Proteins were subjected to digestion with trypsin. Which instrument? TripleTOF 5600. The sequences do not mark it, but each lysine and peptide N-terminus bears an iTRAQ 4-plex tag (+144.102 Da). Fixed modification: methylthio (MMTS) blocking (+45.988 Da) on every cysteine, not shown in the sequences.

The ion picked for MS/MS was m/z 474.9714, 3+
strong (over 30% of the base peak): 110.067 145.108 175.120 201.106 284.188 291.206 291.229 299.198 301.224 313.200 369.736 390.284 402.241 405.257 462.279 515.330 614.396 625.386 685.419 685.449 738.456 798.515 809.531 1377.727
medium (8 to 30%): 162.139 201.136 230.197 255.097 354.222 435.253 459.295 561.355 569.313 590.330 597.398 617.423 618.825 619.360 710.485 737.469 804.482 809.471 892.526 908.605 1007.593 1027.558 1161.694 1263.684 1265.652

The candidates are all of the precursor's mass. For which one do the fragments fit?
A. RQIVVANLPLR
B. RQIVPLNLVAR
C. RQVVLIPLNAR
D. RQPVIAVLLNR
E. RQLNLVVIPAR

Pick D, RQPVIAVLLNR. Matching the b and y ions to the spectrum gives 1 for A, 3 for B, 1 for C, 10 for D and 1 for E.

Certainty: 0.99
Annotation: 515.33 [y4+], 405.26 [b6++], 402.24 [y3+], 685.45 [y6+], 625.39 [b4+], 614.40 [y5+], 369.74 [b5++], 798.52 [y7+], 313.20 [b4++], 145.11 [intact tag], 175.12 [y1+]